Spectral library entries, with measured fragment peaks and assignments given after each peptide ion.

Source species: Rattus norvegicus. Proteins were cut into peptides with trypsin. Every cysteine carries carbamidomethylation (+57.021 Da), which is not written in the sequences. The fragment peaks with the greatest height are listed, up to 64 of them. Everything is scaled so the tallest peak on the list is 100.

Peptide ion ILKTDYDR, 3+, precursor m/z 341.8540
110.072 = 5.54
116.071 = 4.50
119.049 = 6.43
129.102 = 100.00
136.076 = 72.22 (immonium Y)
143.118 = 4.82
147.113 = 2.17
158.092 = 6.63 (y(1)-NH3)
159.092 = 5.98
175.119 = 40.26 (y(1))
191.082 = 10.83
242.186 = 4.72 (internal LK)
244.165 = 7.25
273.119 = 5.45 (y(2)-NH3)
285.279 = 11.74
290.146 = 4.44 (y(2))
318.123 = 5.39
335.149 = 20.81 (y(5)^2+)
453.209 = 23.38 (y(3))
521.230 = 22.50
568.237 = 7.40 (y(4))
669.284 = 34.35 (y(5))
Probability correct: 99%

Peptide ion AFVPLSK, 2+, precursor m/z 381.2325
110.072 = 43.31
114.066 = 5.10
115.037 = 34.35
120.081 = 100.00 (immonium F)
129.102 = 33.15 (y(1)-H2O)
130.087 = 17.48 (y(1)-NH3)
147.113 = 20.41 (y(1))
175.119 = 8.75
183.149 = 22.30 (internal PL-CO)
191.118 = 76.03 (a(2))
197.129 = 10.64 (internal VP)
211.144 = 11.80 (internal PL)
216.134 = 9.44 (y(2)-H2O)
219.113 = 33.59 (b(2))
234.145 = 41.19 (y(2))
290.909 = 5.07
298.175 = 8.87 (internal PLS)
303.898 = 8.37
347.229 = 10.63 (y(3))
444.282 = 33.45 (y(4))
543.349 = 9.52 (y(5))
Probability correct: 99%

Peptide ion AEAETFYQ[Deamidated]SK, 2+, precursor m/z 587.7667
102.055 = 62.11 (immonium E)
120.081 = 17.30 (immonium F)
129.102 = 13.70 (y(1)-H2O)
136.076 = 16.26 (immonium Y)
147.113 = 12.84 (y(1))
155.082 = 36.91
158.964 = 7.96
173.092 = 100.00 (a(2))
201.087 = 91.21 (b(2))
221.128 = 5.93
234.145 = 34.13 (y(2))
272.124 = 11.13 (b(3))
283.144 = 11.58
284.124 = 10.17 (internal AET-H2O)
302.135 = 9.75 (internal AET)
338.882 = 36.87
345.177 = 17.57 (y(3)-H2O)
356.893 = 47.73
374.904 = 70.07
434.870 = 9.77
438.842 = 20.41
452.881 = 27.08
454.830 = 13.38
486.234 = 18.38
498.234 = 11.39
516.245 = 13.35
526.250 = 20.29 (y(4))
534.255 = 11.61
552.267 = 30.15
570.276 = 15.82
673.317 = 11.52 (y(5))
774.365 = 15.83 (y(6))
974.444 = 13.31 (y(8))
Probability correct: 95%